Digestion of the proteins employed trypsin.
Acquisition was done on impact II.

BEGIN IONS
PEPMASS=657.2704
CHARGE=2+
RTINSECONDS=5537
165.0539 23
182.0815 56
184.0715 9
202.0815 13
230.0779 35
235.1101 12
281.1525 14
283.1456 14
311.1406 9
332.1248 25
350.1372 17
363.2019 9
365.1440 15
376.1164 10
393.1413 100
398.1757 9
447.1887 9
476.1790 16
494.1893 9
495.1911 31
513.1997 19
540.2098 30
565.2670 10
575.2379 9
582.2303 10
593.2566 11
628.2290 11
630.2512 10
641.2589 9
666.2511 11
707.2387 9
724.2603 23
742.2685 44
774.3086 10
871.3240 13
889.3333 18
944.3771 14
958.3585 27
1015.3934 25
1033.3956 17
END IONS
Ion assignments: 182.0815 = y1 +Y; 281.1525 = y2 +V; 230.0779 = b2 +ND; 393.1413 = b3 +Y; 540.2098 = b4 +F; 742.2685 = b6 +SD; 889.3333 = b7 +F; 1033.3956 = b9 +SG; 376.1164 = b3-NH3; 724.2603 = b6-H2O; 871.3240 = b7-H2O; 958.3585 = b8-H2O; 202.0815 = a2; 365.1440 = a3; 235.1101 = int FS; 283.1456 = int YF-CO; 311.1406 = int YF; 332.1248 = int FSD-H2O; 350.1372 = int FSD; 513.1997 = int DYFS
Putative peptide: NDYFSDFSGVY (confidence 0.99)
PTMs: none
Chemical formula: C61H76N12O21
Error: +1.1 ppm
Intensity explained: 67%
Bonds covered: 7 of 10
Precursor neutral mass: 1312.526 Da